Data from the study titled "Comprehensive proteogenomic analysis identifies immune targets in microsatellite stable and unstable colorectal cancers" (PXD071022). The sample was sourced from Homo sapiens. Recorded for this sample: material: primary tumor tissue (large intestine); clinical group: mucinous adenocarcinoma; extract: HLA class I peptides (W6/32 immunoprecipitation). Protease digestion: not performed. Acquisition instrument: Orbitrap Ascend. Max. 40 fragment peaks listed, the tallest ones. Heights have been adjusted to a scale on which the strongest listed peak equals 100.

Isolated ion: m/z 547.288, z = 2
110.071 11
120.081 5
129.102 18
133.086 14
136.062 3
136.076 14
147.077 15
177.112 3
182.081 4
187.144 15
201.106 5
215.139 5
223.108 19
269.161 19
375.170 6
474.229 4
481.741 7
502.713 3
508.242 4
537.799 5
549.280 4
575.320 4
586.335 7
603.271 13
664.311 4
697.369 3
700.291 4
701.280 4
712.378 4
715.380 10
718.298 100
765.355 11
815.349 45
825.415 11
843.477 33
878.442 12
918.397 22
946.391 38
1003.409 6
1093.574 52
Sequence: SYKEFAVHL
Certainty: 0.99
Modifications: none
Molecular formula: C52H76N12O14
Monoisotopic mass: 1092.5604 Da
Matched intensity: 34%
Bond coverage: 5 of 8
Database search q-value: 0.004
Protein match: Mucin-2 (MUC2, Q02817)
Residues: 70-78
Observed mass: 1092.561 Da
Interpreted peaks:
110.071,imm. H
120.081,imm. F
136.076,imm. Y
223.108,a2+
269.161,y2+
481.741,b8++
508.242,b4+
586.335,y5+
697.369,y6-H2O+
715.380,y6+
825.415,b7+
843.477,y7+
1093.574,parent+
Looks chimeric with: RMWEDPMGA, charge 2, m/z 546.73; its peaks: y2+ 147.077, y4+ 375.170, b3+ 474.229, b4+ 603.271, b5+ 718.298, b6+ 815.349, b7+ 946.391, b8+ 1003.409